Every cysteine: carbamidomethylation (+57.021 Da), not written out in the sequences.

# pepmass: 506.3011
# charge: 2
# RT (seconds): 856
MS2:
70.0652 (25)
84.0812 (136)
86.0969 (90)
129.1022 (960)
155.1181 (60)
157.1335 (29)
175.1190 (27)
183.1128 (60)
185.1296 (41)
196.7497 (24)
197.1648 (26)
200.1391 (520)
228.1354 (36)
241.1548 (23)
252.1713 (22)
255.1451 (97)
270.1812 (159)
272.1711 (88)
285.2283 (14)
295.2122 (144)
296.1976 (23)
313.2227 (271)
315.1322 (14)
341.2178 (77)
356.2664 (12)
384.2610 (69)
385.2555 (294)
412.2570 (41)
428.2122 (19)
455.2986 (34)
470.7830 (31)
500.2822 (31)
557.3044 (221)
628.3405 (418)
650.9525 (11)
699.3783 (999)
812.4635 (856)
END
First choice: AKIAAGDIPR [99%]
Chemical formula: C44H78N14O13
Theoretical neutral mass: 1010.5873 Da
Bonds covered: 9 of 9
Organism: Sordaria macrospora
Observed mass: 1010.588 Da
Stretches of unproven order: none
Fragment assignments: 699.3783 [y7]; 812.4635 [y8]; 200.1391 [b2]; 628.3405 [y6]; 385.2555 [y3]; 313.2227 [b3]; 557.3044 [y5]; 295.2122 [b3-H2O]; 84.0812 [imm K-NH3]; 255.1451 [y2-NH3]; 86.0969 [imm L/I]; 272.1711 [y2]; 384.2610 [b4]; 183.1128 [b2-NH3]; 185.1296 [internal-IA]; 455.2986 [b5]; 500.2822 [y4]; 470.7830 [y9++]; 157.1335 [internal-IA-CO]; 175.1190 [y1]; 70.0652 [imm P]; 296.1976 [b3-NH3]; 285.2283 [a3]; 315.1322 [internal-AAGD]; 356.2664 [a4]

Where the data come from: This sample is of Sordaria macrospora origin. For digestion, trypsin was used.